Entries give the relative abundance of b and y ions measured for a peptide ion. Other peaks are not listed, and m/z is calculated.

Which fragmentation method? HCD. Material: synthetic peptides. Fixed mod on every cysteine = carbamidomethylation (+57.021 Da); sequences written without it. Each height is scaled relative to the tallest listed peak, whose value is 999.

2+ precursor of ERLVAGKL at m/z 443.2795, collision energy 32
132.102	110	y1
260.197	100	y2
286.151	90	b2
317.218	40	y3
377.732	50	b7²⁺
378.758	20	y7²⁺
388.255	30	y4
399.235	70	b3
487.324	10	y5
498.303	240	b4
569.341	440	b5
600.408	10	y6
626.362	999	b6
754.457	260	b7

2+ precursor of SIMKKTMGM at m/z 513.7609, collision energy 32
150.058	220	y1
201.123	500	b2
207.080	240	y2
332.164	30	b3
338.120	50	y3
348.183	30	y6²⁺
410.725	10	b7²⁺
413.703	490	y7²⁺
439.168	40	y4
439.235	20	b8²⁺
470.245	150	y8²⁺
567.263	450	y5
588.354	50	b5
689.401	80	b6
695.358	649	y6
820.442	60	b7
826.398	999	y7
877.463	30	b8

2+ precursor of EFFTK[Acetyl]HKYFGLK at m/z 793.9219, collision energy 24
147.113	190	y1
260.197	80	y2
277.118	200	b2
317.218	340	y3
424.187	70	b3
464.287	250	y4
582.332	420	y9²⁺
627.350	250	y5
655.866	999	y10²⁺
720.869	579	b11²⁺
729.401	360	y11²⁺
755.445	240	y6
832.399	100	b6
892.504	549	y7
960.494	110	b7
1062.609	230	y8
1123.557	110	b8
1163.657	260	y9
1310.726	190	y10
1440.731	180	b11

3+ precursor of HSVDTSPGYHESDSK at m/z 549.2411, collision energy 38
147.113	270	y1
225.098	669	b2
234.145	999	y2
324.167	110	b3
349.172	50	y3
351.656	100	y6²⁺
391.177	20	b8²⁺
433.188	20	y7²⁺
436.204	190	y4
439.194	230	b4
461.699	30	y8²⁺
510.225	190	y9²⁺
540.241	110	b5
541.239	90	b10²⁺
553.741	30	y10²⁺
565.246	280	y5
605.760	20	b11²⁺
627.273	140	b6
649.276	20	b12²⁺
702.305	300	y6
706.789	30	b13²⁺
781.348	120	b8
865.369	70	y7
922.390	160	y8
944.411	120	b9
1019.443	280	y9
1106.475	50	y10
1207.523	20	y11
1322.550	30	y12

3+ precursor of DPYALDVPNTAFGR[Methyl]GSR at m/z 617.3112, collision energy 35
175.119	50	y1
213.087	240	b2
319.172	40	y3
376.150	260	b3
382.712	20	y7²⁺
433.236	30	y8²⁺
447.187	170	b4
490.257	30	y9²⁺
538.783	589	y10²⁺
560.271	40	b5
588.318	999	y11²⁺
645.831	360	y12²⁺
675.298	10	b6
693.379	30	y6
702.373	390	y13²⁺
737.892	460	y14²⁺
764.416	20	y7
819.423	180	y15²⁺
1076.560	60	y10

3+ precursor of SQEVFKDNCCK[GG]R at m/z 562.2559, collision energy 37
175.119	180	y1
216.098	519	b2
345.140	140	b3
417.257	70	y2
547.745	420	y7²⁺
577.287	200	y3
621.279	470	y8²⁺
670.814	90	y9²⁺
735.335	100	y10²⁺
737.318	260	y4
851.361	480	y5
966.388	999	y6
1094.483	310	y7
1241.551	120	y8

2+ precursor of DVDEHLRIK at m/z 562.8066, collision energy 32
147.113	216	y1
215.103	486	b2
260.197	162	y2
330.130	364	b3
333.724	351	y5²⁺
398.245	446	y6²⁺
416.298	432	y3
433.212	391	b7²⁺
455.759	959	y7²⁺
459.172	54	b4
489.754	108	b8²⁺
505.293	554	y8²⁺
529.382	594	y4
596.231	257	b5
666.441	688	y5
709.315	95	b6
795.484	351	y6
865.416	216	b7
910.510	999	y7
978.500	108	b8

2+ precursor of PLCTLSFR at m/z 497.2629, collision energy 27
175.119	50	y1
211.144	310	b2
322.187	20	y2
371.175	120	b3
392.195	40	y6²⁺
409.219	90	y3
448.737	50	y7²⁺
472.222	20	b4
522.303	100	y4
623.351	280	y5
783.382	999	y6
896.466	300	y7

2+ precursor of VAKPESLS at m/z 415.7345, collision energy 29
106.050	939	y1
171.113	310	b2
219.134	50	y2
525.303	70	b5
532.261	450	y5
612.335	999	b6
660.356	569	y6
725.419	360	b7
731.393	569	y7

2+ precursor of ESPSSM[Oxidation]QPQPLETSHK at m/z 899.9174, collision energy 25
371.204	10	y3
472.251	70	y4
601.294	50	y5
635.234	20	b6
656.322	20	y11²⁺
699.838	20	y12²⁺
763.293	80	b7
791.880	999	y14²⁺
811.431	200	y7
835.396	50	y15²⁺
988.404	50	b9
1036.542	370	y9
1164.601	40	y10
1311.636	30	y11

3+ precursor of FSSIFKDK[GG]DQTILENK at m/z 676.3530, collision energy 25
147.113	50	y1
235.108	360	b2
261.156	280	y2
322.140	70	b3
390.198	90	y3
423.240	30	y7²⁺
435.224	40	b4
503.282	200	y4
582.292	40	b5
591.793	40	b9²⁺
601.822	60	y9²⁺
616.366	150	y5
706.346	40	b11²⁺
717.414	150	y6
723.383	150	y11²⁺
762.888	50	b12²⁺
796.918	619	y12²⁺
819.430	50	b13²⁺
845.473	110	y7
853.460	220	y13²⁺
896.976	999	y14²⁺
940.492	589	y15²⁺
940.973	549	b15²⁺
960.500	60	y8
1317.664	60	y10

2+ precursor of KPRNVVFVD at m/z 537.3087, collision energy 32
134.045	60	y1
233.113	350	y2
298.187	70	b5²⁺
347.722	470	b6²⁺
380.182	60	y3
382.256	10	b3
421.256	989	b7²⁺
470.790	440	b8²⁺
496.299	30	b4
595.367	160	b5
694.436	719	b6
841.504	999	b7
848.462	20	y7
940.573	40	b8
945.515	150	y8

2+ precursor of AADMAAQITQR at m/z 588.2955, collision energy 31
143.081	230	b2
175.119	230	y1
258.108	799	b3
303.178	90	y2
389.149	200	b4
404.225	340	y3
459.745	10	y8²⁺
460.186	150	b5
517.309	300	y4
531.223	50	b6
645.368	460	y5
659.282	20	b7
716.405	999	y6
787.442	859	y7
918.483	230	y8
1033.510	250	y9

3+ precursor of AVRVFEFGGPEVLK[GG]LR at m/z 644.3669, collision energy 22
171.113	10	b2
175.119	120	y1
265.674	10	y3²⁺
288.203	190	y2
322.216	60	y4²⁺
327.214	30	b3
351.700	10	b6²⁺
371.750	70	y5²⁺
425.235	30	b7²⁺
426.282	20	b4
453.745	80	b8²⁺
482.256	130	b9²⁺
484.798	999	y7²⁺
513.309	320	y8²⁺
530.341	460	y3
530.782	70	b10²⁺
541.819	180	y9²⁺
573.351	50	b5
595.304	450	b11²⁺
615.354	160	y10²⁺
643.425	699	y4
644.838	689	b12²⁺
679.875	10	y11²⁺
701.380	80	b13²⁺
702.393	220	b6
742.493	290	y5
802.943	20	y13²⁺
822.449	130	b14²⁺
849.462	150	b7
871.536	110	y6
878.991	80	b15²⁺
880.994	20	y14²⁺
906.483	260	b8
930.528	10	y15²⁺
963.505	579	b9
968.589	140	y7
1025.610	40	y8
1082.632	60	y9
1189.600	140	b11
1288.668	50	b12
1401.753	20	b13